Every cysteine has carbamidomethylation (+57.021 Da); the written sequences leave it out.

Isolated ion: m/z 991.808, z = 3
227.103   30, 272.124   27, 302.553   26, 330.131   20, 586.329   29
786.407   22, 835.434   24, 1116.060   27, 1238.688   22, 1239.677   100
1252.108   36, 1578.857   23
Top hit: VGDAEEAAELFGDVLQREEEAEVPAGSR (prob. 0.60)
Precursor neutral mass: 2972.402 Da
What each peak is: 586.329 (y6) | 786.407 (y8) | 835.434 (y15 2+) | 1116.060 (y20 2+) | 272.124 (b3) | 330.131 (int AEE)

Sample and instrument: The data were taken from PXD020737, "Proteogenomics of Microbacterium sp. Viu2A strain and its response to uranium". Organism(s): Microbacterium sp. Sample conditions: strain: Viu2A. Proteins were proteolysed with trypsin. Source instrument: Q Exactive HF.